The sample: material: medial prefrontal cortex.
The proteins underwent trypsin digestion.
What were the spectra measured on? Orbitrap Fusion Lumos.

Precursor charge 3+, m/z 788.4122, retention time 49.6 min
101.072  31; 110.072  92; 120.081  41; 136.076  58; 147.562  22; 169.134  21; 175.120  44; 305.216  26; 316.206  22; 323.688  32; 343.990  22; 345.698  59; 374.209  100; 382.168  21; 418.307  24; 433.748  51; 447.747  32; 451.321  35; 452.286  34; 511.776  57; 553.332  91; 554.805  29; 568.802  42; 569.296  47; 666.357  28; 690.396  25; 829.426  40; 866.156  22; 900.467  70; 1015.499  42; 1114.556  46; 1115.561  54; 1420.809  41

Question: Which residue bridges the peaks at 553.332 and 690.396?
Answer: The gap equals 137.064 and corresponds to histidine (H), which has a residue mass of 137.059.

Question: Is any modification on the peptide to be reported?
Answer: Yes, list a TMTpro tag on the N-terminus.

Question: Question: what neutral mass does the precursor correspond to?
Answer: 2362.215 Da, from (m/z − 1.00728) × 3.

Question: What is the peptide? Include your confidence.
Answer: [+304.2071]-FTHGFQNIVDAYGIGTYR
Estimated probability: 99%

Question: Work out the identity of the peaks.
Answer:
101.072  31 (Imm-Q); 110.072  92 (Imm-H); 120.081  41 (Imm-F); 136.076  58 (Imm-Y); 147.562  22 (unassigned); 169.134  21 (unassigned); 175.120  44 (y1); 305.216  26 (whole tag); 316.206  22 (unassigned); 323.688  32 (unassigned); 343.990  22 (unassigned); 345.698  59 (b3++); 374.209  100 (b4++); 382.168  21 (unassigned); 418.307  24 (unassigned); 433.748  51 (unassigned); 447.747  32 (b5++); 451.321  35 (unassigned); 452.286  34 (b1); 511.776  57 (b6++); 553.332  91 (b2); 554.805  29 (unassigned); 568.802  42 (b7++); 569.296  47 (unassigned); 666.357  28 (y6); 690.396  25 (b3); 829.426  40 (y7); 866.156  22 (unassigned); 900.467  70 (y8); 1015.499  42 (y9); 1114.556  46 (y10); 1115.561  54 (y10 isotope); 1420.809  41 (unassigned)

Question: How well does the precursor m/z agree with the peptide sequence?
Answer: The theoretical value, m/z 788.4083, yields a relative error of +4.9 ppm.

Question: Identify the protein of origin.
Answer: V-type proton ATPase 116 kDa subunit a 1 (Atp6v0a1, Q9Z1G4), residues 377 to 394.

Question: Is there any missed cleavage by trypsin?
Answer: Zero.

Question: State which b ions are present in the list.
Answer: b1, b2, b3, b4, b5, b6 and b7.